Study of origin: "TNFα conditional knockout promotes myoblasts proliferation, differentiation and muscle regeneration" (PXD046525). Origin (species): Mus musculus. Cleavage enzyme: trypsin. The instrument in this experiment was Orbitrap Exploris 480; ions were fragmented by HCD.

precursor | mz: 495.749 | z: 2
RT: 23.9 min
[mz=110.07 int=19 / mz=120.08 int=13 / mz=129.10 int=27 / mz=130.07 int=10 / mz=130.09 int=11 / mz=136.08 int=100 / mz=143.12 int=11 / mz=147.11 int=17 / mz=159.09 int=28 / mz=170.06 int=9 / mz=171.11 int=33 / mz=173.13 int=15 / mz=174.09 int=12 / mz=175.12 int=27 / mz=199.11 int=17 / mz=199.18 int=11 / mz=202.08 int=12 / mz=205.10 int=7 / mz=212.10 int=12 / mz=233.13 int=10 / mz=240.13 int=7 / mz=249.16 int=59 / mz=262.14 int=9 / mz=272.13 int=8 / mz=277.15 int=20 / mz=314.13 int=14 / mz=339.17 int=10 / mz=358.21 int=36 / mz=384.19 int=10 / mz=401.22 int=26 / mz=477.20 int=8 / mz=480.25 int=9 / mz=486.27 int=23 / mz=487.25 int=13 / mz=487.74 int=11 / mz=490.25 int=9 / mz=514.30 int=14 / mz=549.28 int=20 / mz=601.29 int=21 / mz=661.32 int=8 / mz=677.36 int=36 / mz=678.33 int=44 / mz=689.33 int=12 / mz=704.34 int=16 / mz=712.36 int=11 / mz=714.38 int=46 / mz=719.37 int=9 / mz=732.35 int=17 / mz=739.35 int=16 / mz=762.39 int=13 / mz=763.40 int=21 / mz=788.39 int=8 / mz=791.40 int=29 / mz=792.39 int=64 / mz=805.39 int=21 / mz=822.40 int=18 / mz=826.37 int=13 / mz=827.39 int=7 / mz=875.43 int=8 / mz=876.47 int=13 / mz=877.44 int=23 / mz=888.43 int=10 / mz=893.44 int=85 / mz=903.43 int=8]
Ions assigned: y1 = 175.12, y3 = 401.22, y4 = 514.30, y5 = 677.36, y6 = 792.39, y7 = 893.44, b2 = 199.11, b3 = 314.13, b4 = 477.20, y3-NH3 = 384.19, y7-H2O = 875.43, a2 = 171.11, imm Y = 136.08
Peptide matches: {"PTDYLPER": 0.99}
Molecular formula: C44H67N11O15; Calculated mass: 989.4818 Da; Matched intensity: 34%; Bond coverage: 6 of 7; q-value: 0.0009; Protein match: Prolyl 4-hydroxylase subunit alpha-2 (P4ha2, Q60716); Protein positions: 282-289; Taxon: Mus musculus; Order taken from the database: P6-E7